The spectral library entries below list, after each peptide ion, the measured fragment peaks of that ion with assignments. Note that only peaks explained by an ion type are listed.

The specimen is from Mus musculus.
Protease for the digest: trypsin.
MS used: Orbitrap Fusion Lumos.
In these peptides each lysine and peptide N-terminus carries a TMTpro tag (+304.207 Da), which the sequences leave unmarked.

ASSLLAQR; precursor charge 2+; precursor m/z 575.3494
158.092	11	y1-NH3
175.118	100	y1
286.150	22	y2-NH3
305.214	35	whole tag
357.188	12	y3-NH3
374.213	15	y3
376.251	29	b1
463.284	13	b2
487.297	11	y4
550.315	30	b3
600.381	10	y5
635.403	10	a4
645.388	8	b4-H2O
663.398	94	b4
748.488	9	a5
774.445	25	y7
776.483	63	b5
847.518	35	b6
Confidence: 0.99

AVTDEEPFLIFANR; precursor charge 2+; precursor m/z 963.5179
120.080	10	immonium F
158.091	9	y1-NH3
175.119	25	y1
272.134	14	y2-NH3
305.214	18	whole tag
348.256	26	a1
358.212	21	internal-PFL
376.251	80	b1
471.293	13	internal-PFLI
475.321	37	b2
507.268	20	y4
620.351	15	y5
691.392	38	b4
792.441	14	a5
820.436	24	b5
949.478	54	b6
977.554	82	y8
1106.597	36	y9
1193.591	15	b8
1235.640	100	y10
1306.681	24	b9
1350.667	24	y11
1451.716	36	y12
1550.782	48	y13
Confidence: 0.99

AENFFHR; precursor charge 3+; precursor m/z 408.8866
110.071	33	immonium H
112.087	3	immonium R-NH3
120.081	100	immonium F
158.092	9	y1-NH3
175.119	65	y1
230.127	2	y3^2
257.139	5	internal-FH-CO
285.134	13	internal-FH
294.167	6	y2-H2O
295.151	12	y2-NH3
305.214	29	whole tag
312.177	44	y2
348.256	22	a1
376.251	79	b1
442.219	4	y3-NH3
459.245	39	y3
477.298	11	a2
505.293	46	b2
591.340	8	a3
606.313	13	y4
619.336	36	b3
703.329	6	y5-NH3
720.356	5	y5
738.408	5	a4
766.402	2	b4
832.373	5	y6-NH3
849.402	3	y6
Confidence: 0.99

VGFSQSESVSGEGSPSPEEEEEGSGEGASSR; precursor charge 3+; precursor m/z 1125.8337
157.097	26	internal-SP-CO
175.119	34	y1
185.092	24	internal-SP
187.071	19	internal-GE
199.108	18	internal-PE-CO
227.102	40	internal-PE
262.151	20	y2
274.103	15	internal-SGE
305.215	16	whole tag
349.182	44	y3
356.145	41	internal-PEE
404.283	47	b1
411.186	12	internal-PSPE
461.304	37	b2
477.242	78	y5
485.187	18	internal-PEEE
540.230	15	internal-PSPEE
580.379	15	a3
608.373	62	b3
663.305	52	y7
695.406	35	b4
750.338	17	y8
766.312	16	y15-H2O^2
789.348	15	y9-H2O
795.463	18	a5
805.454	19	b5-H2O
807.358	83	y9
823.463	100	b5
867.353	18	y17^2
910.495	38	b6
936.402	59	y10
1011.541	15	a7
1039.538	51	b7
1047.431	13	y11-H2O
1065.450	42	y11
1108.557	68	b8-H2O
1194.486	37	y12
1207.631	32	b9-H2O
1225.637	38	b9
1312.675	22	b10
1323.529	54	y13
1452.571	25	y14
1549.622	86	y15
1642.779	16	b14
1733.708	88	y17
Confidence: 0.99